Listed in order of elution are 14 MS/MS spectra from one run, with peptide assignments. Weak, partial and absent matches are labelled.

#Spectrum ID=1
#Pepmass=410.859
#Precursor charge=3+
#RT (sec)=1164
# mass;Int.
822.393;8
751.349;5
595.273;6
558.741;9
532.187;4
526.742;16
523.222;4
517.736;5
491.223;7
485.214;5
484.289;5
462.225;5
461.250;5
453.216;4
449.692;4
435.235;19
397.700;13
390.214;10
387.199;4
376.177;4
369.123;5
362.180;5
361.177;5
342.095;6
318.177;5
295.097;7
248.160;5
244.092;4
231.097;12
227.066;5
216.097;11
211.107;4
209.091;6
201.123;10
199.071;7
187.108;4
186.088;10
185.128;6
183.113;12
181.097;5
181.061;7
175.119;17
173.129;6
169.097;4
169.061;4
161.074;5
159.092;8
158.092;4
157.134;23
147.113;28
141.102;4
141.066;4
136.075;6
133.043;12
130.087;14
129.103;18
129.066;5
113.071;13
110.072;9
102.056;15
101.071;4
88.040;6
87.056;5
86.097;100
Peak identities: no ion series assigned
Ranking: unidentified

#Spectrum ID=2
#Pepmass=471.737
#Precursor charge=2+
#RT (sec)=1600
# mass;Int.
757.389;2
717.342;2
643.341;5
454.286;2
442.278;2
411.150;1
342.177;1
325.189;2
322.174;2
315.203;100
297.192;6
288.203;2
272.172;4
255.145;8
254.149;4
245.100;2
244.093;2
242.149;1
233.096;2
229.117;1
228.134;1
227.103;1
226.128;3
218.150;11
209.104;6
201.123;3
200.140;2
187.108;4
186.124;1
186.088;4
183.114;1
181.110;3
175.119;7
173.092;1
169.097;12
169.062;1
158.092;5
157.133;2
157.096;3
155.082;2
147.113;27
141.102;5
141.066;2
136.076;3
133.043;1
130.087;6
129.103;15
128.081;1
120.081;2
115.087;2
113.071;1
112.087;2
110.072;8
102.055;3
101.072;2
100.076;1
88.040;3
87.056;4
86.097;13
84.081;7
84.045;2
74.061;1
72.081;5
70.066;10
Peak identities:
  70.066 immonium P
  84.045 immonium E-H2O
  86.097 immonium L/I
  87.056 a1
  102.055 immonium E
  112.087 immonium R-NH3
  158.092 a2
  169.062 b2-NH3
  175.119 y1
  186.088 b2
  288.203 y2
  322.174 y5++
  643.341 y5
  757.389 y6
Ranking:
1) NANPEELR (35%)

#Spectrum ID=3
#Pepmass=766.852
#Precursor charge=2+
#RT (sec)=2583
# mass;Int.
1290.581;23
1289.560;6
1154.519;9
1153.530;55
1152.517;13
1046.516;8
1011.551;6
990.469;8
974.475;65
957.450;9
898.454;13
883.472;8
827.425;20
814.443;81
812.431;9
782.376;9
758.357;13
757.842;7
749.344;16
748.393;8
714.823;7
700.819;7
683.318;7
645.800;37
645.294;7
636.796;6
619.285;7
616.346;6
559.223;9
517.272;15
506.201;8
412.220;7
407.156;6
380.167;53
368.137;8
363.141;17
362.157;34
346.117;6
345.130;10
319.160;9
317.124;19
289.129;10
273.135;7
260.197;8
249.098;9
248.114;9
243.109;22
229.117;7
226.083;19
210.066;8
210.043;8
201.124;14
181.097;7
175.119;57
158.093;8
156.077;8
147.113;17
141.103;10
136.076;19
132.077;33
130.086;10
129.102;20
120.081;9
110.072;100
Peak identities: no ion series assigned
Ranking: no confident match

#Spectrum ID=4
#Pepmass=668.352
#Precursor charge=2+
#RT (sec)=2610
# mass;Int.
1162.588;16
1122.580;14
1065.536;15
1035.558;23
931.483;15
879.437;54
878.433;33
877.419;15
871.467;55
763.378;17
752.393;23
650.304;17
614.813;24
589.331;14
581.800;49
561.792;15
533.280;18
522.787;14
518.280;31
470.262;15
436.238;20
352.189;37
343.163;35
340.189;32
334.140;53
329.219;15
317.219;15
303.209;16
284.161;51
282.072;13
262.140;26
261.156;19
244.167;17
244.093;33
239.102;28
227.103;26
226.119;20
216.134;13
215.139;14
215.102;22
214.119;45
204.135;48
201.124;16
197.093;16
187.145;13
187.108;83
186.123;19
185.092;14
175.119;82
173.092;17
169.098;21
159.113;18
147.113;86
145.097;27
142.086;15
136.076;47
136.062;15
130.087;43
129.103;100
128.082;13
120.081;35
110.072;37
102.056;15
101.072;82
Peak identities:
  129.103 y1-H2O
  130.087 y1-NH3
  136.076 immonium Y
  147.113 y1
  186.123 a2
  197.093 b2-NH3
  214.119 b2
  261.156 y2
  518.280 y9++
  561.792 y10++
  589.331 y6
  752.393 y7
  1122.580 y10
Ranking:
1) VNSPK(+58.01)YSGLANK (75%)

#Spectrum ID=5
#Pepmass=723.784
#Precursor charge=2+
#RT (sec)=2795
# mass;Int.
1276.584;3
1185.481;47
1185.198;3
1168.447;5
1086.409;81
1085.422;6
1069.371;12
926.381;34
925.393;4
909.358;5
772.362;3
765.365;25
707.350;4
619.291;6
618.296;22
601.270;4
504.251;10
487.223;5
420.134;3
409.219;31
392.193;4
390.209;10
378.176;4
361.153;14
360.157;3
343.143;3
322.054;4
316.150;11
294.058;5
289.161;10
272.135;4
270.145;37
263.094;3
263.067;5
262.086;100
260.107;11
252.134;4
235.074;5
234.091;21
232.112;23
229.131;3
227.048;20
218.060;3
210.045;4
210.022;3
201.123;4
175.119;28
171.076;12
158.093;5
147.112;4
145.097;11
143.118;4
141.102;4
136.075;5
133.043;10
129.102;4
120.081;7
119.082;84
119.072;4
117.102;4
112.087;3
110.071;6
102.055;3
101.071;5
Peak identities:
  112.087 immonium R-NH3
  120.081 immonium F
  133.043 immonium C(cam)
  158.093 y1-NH3
  175.119 y1
  232.112 int. C(+57.02)V-CO
  234.091 a2
  260.107 int. C(+57.02)V
  262.086 b2
  272.135 y2-NH3
  289.161 y2
  343.143 b3-H2O
  361.153 b3
  390.209 y3
  420.134 int. C(+57.02)VC(+57.02)
  487.223 y4-NH3
  504.251 y4
  601.270 y5-H2O
  909.358 y7-NH3
  926.381 y7
  1069.371 y8-NH3
  1086.409 y8
  1168.447 y9-NH3
  1185.481 y9
Ranking:
1) TC(+57.02)VC(+57.02)C(+57.02)FN(+0.98)NTNR (45%)

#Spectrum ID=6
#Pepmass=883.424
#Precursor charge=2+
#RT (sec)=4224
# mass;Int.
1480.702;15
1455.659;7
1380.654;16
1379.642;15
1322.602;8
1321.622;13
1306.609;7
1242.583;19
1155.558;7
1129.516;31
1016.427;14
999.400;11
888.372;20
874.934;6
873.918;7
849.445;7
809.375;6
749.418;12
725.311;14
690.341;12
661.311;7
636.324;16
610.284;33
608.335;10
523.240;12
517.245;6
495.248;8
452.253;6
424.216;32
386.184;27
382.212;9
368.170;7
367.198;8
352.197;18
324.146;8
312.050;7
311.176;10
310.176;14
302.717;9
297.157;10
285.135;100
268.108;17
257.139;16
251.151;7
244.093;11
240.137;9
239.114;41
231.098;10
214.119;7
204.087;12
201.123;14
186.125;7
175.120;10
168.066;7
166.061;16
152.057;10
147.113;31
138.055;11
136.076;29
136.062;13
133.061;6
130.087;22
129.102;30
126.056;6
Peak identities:
  129.102 y1-H2O
  130.087 y1-NH3
  136.076 immonium Y
  147.113 y1
  239.114 int. HT
  244.093 int. GEG
  251.151 int. HL
  257.139 a2
  285.135 b2
  310.176 y2
  352.197 int. THL
  367.198 y3
  368.170 b3-H2O
  386.184 b3
  424.216 y4
  495.248 a4
  523.240 b4
  610.284 y6
  636.324 b5
  690.341 y12++
  725.311 y7
  749.418 b6
  809.375 y14++
  873.918 precursor-H2O++
  888.372 y8
  999.400 y9-NH3
  1016.427 y9
  1129.516 y10
  1155.558 b9
  1242.583 y11
  1379.642 y12
  1380.654 b12-H2O
  1455.659 b13
  1480.702 y13
Ranking:
1) FHTHLLQYDGEGGYK isolated at M+1 (99%)

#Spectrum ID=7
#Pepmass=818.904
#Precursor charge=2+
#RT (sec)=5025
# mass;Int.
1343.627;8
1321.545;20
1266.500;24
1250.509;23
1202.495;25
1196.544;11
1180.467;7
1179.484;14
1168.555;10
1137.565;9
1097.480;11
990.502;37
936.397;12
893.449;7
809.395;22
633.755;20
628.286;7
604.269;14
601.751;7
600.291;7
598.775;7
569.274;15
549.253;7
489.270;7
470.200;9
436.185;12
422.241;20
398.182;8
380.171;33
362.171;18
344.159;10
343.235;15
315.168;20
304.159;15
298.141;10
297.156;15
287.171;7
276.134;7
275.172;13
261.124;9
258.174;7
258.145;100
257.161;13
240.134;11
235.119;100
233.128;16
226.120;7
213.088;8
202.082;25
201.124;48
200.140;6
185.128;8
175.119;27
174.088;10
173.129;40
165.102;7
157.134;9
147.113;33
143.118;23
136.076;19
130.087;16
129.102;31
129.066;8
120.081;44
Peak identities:
  120.081 immonium F
  129.102 y1-H2O
  130.087 y1-NH3
  136.076 immonium Y
  147.113 y1
  202.082 int. GGS
  233.128 int. PY-CO
  235.119 b2
  257.161 y2-H2O
  258.145 y2-NH3
  261.124 int. PY
  275.172 y2
  276.134 int. FQ
  344.159 int. PYT-H2O
  362.171 int. PYT
  380.171 b3-H2O
  398.182 b3
  422.241 y3
  470.200 int. PGGSGN
  598.775 b12-H2O++
  628.286 b5-H2O
  809.395 precursor-H2O++
  893.449 y9
  990.502 y10
  1097.480 b11-H2O
  1137.565 y11
  1196.544 b12-H2O
  1343.627 b13-H2O
Ranking:
1) HPYTFPGGSGNVFQK isolated at M+1 (99%)

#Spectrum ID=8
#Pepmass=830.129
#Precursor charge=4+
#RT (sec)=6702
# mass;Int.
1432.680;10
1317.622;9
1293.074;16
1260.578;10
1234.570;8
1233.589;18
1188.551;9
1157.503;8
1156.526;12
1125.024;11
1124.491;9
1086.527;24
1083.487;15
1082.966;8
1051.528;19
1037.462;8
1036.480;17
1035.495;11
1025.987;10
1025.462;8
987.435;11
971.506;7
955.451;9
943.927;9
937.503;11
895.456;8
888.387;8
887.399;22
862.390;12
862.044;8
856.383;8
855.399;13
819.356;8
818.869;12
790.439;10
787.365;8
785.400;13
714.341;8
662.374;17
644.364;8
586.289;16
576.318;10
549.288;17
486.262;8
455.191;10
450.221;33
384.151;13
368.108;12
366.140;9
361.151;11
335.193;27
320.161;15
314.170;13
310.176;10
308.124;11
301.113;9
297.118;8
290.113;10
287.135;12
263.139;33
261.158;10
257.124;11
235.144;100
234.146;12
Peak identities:
  234.146 y2
  235.144 a2
  257.124 int. AAN
  263.139 b2
  287.135 int. GSAA
  290.113 int. YGS-H2O
  308.124 int. YGS
  320.161 b3
  335.193 y3
  450.221 y4
  549.288 y5
  586.289 y10-NH3++
  644.364 y6-H2O
  662.374 y6
  790.439 y7
  818.869 y14++
  855.399 y15-CH4SO++
  862.044 y22+++
  887.399 y15++
  937.503 y8
  943.927 y16++
  1025.462 y17++
  1051.528 y9
  1082.966 y18++
  1156.526 y19++
  1317.622 y11
  1432.680 y12
Ranking:
1) VYGSAANAGSQFDYIHGM(+15.99)DEHNFQLVDTSK (98%)

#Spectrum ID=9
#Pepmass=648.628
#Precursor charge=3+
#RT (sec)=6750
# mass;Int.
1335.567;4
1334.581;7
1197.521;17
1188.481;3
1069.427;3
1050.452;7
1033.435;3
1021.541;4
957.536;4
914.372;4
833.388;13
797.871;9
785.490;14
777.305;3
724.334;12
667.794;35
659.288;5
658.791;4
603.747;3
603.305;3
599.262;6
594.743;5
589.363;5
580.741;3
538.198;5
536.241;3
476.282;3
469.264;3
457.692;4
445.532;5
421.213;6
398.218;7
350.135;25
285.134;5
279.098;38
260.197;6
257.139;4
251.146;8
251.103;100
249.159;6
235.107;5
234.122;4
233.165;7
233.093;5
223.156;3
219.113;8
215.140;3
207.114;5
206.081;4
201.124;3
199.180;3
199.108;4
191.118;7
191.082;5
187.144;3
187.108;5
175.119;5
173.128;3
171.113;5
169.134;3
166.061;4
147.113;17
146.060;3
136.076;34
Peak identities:
  136.076 immonium Y
  147.113 y1
  191.118 int. AF-CO
  207.114 int. YA-CO
  219.113 int. AF
  235.107 int. YA
  251.103 a2
  257.139 int. HF-CO
  260.197 y2
  279.098 b2
  285.134 int. HF
  350.135 b3
  398.218 int. FIH
  599.262 y9++
  658.791 y10-H2O++
  659.288 y10-H2O++ isotope
  667.794 y10++
  724.334 y11++
  797.871 y12++
  833.388 y13++
  1033.435 y8-NH3
  1050.452 y8
  1197.521 y9
  1334.581 y10
Ranking:
1) DYAFIHFN(+0.98)ERDDC(+57.02)LK (65%)

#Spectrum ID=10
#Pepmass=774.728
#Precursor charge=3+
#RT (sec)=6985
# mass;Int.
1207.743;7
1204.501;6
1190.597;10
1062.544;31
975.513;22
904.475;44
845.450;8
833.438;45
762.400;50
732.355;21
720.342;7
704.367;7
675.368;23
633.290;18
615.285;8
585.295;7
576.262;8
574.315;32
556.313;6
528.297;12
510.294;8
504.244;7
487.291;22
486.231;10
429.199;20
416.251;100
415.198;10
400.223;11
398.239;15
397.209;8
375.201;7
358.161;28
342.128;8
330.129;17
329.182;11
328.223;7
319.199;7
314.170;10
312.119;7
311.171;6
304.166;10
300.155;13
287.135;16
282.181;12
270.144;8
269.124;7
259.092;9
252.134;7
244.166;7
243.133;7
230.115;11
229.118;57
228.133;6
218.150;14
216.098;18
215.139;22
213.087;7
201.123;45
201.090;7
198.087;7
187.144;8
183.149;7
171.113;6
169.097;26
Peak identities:
  169.097 int. AP
  187.144 int. LT-CO
  198.087 int. TN-H2O
  201.123 a2
  215.139 int. LT
  216.098 int. TN
  218.150 y2
  229.118 b2
  230.115 int. SAA
  252.134 int. APT-H2O
  259.092 int. EE
  269.124 int. TNA-H2O
  270.144 int. APT
  287.135 int. TNA
  304.166 int. FGV
  312.119 int. EEA-H2O
  319.199 y3
  329.182 y7-H2O++
  330.129 int. EEA
  358.161 b3
  375.201 int. AFGV
  398.239 y4-H2O
  416.251 y4
  429.199 b4
  487.291 y5
  556.313 y6-H2O
  574.315 y6
  576.262 b5
  615.285 b6-H2O
  633.290 b6
  675.368 y7
  704.367 a7
  732.355 b7
  762.400 y8
  833.438 y9
  904.475 y10
  975.513 y11
  1062.544 y12
  1190.597 y13
Ranking:
1) VEEAFGVLTNAQSAAASTSAPTAK isolated at M+1 (99%)

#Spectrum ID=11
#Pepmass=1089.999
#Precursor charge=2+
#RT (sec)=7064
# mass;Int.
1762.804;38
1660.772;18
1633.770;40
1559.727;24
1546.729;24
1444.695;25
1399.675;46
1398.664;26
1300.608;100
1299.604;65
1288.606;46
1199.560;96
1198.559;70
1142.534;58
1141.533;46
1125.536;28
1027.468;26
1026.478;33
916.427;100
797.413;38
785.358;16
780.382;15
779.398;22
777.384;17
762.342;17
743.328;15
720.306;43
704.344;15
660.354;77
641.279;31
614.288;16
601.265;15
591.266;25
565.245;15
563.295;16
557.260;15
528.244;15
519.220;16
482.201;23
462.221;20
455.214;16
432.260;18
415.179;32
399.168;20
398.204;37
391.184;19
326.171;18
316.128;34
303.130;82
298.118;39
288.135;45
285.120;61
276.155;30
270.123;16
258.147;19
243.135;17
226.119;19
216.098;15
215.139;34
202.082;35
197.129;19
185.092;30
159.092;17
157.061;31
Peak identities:
  159.092 immonium W
  288.135 a2
  298.118 b2-H2O
  316.128 b2
  399.168 b3-H2O
  415.179 int. PMW
  432.260 y3
  563.295 y4
  601.265 b5-H2O
  660.354 y5
  797.413 y6
  1026.478 y8
  1125.536 y9
  1288.606 y10
  1444.695 y12
  1559.727 y13
  1660.772 y14
Ranking:
1) EWTTTDGVYVNDHPMWVK isolated at M+1 (90%)

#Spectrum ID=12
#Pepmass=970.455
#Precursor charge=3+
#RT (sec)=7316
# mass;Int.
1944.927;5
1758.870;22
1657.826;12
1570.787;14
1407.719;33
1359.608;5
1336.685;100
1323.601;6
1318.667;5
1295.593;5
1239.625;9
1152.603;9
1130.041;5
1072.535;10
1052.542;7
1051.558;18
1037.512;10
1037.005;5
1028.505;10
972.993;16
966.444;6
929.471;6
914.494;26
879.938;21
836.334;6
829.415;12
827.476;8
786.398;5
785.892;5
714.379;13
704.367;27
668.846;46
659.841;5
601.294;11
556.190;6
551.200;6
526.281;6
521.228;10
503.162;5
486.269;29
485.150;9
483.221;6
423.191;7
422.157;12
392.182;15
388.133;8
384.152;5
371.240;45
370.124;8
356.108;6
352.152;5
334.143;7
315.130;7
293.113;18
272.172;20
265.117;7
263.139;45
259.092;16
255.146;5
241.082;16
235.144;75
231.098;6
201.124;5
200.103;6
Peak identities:
  200.103 int. AQ
  201.124 int. VT
  231.098 int. EE-CO
  235.144 a2
  241.082 int. EE-H2O
  255.146 y2-NH3
  259.092 int. EE
  263.139 b2
  265.117 int. YE-CO
  272.172 y2
  293.113 int. YE
  315.130 int. DAQ
  334.143 int. TSY-H2O
  352.152 int. TSY
  370.124 int. EEE-H2O
  371.240 y3
  388.133 int. EEE
  392.182 b3
  422.157 int. YEE
  423.191 int. TSYA
  486.269 y4
  503.162 int. EEED
  521.228 b4
  526.281 y9++
  551.200 int. YEEE
  601.294 y5
  659.841 y12-H2O++
  668.846 y12++
  704.367 y13++
  714.379 y6
  785.892 y14++
  786.398 y14++ isotope
  829.415 y15++
  836.334 b7
  879.938 y16++
  914.494 y8
  929.471 y17++
  972.993 y18++
  1028.505 y19-NH3++
  1051.558 y9
  1072.535 y20++
  1130.041 y21++
  1152.603 y10
  1239.625 y11
  1318.667 y12-H2O
  1323.601 y24++
  1336.685 y12
  1407.719 y13
  1570.787 y14
  1657.826 y15
  1758.870 y16
Ranking:
1) VYEEEDAQSVTSYAPSTHSIIDDVPR isolated at M+1 (99%)

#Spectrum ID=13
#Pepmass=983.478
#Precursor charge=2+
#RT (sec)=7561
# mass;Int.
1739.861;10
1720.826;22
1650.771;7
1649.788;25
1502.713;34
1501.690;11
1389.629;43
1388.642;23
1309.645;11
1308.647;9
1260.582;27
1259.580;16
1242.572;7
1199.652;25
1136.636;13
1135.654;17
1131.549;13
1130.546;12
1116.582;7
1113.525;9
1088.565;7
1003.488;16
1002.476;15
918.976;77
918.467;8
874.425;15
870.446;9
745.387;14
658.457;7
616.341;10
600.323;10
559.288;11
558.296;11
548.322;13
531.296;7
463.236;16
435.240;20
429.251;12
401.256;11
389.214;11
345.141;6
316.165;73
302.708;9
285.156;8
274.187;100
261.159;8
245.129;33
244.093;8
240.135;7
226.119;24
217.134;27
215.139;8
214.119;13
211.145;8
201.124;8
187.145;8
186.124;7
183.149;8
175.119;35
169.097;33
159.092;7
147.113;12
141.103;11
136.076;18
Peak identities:
  175.119 y1
  217.134 a2
  245.129 b2
  274.187 y2
  316.165 b3
  389.214 y3
  429.251 int. PAFL
  435.240 a4
  463.236 b4
  558.296 int. PAFLE
  616.341 y5
  745.387 y6
  874.425 y7
  1002.476 y8
  1113.525 y9-NH3
  1130.546 y9
  1131.549 y9 isotope
  1242.572 y10-NH3
  1259.580 y10
  1260.582 y10 isotope
  1388.642 y11
  1501.690 y12
Ranking:
1) FPAFLEEQQEEQVDVR isolated at M+2 (99%)

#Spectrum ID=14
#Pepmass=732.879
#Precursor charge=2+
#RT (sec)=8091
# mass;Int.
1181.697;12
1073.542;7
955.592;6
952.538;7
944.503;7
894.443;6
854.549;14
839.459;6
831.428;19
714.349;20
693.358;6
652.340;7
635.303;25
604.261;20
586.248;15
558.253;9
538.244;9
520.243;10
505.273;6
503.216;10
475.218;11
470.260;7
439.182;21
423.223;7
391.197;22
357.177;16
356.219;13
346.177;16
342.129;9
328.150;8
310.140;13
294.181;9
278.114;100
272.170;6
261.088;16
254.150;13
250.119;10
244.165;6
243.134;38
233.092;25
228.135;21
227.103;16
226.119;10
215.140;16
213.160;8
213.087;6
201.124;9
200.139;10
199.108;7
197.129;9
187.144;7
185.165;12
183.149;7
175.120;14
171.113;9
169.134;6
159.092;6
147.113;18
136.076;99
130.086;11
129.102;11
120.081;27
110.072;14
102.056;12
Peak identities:
  102.056 immonium E
  120.081 immonium F
  129.102 y1-H2O
  130.086 y1-NH3
  136.076 immonium Y
  147.113 y1
  169.134 int. VP-CO
  185.165 int. LV-CO
  197.129 int. VP
  200.139 int. NL-CO
  213.087 int. PD
  213.160 int. LV
  215.140 int. LE-CO
  228.135 int. NL
  243.134 int. LE
  250.119 a2
  261.088 b2-NH3
  278.114 b2
  294.181 y2
  310.140 int. PPD
  342.129 int. PDE
  356.219 int. LEL
  357.177 int. NLE
  391.197 b3
  423.223 y3
  439.182 int. PPDE
  470.260 int. NLEL
  503.216 b4-NH3
  520.243 b4
  538.244 y4
  586.248 int. PPDEF
  635.303 y5
  714.349 y6-H2O
  831.428 y7
  944.503 y8
  1073.542 y9
Ranking:
1) YNLELVPPDEFK isolated at M+1 (99%)

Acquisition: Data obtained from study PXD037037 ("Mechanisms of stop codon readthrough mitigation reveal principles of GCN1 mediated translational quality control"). The study covers Caenorhabditis elegans and Homo sapiens. The proteins underwent trypsin digestion. The measurements used Q Exactive HF as the mass spectrometer and HCD for fragmentation.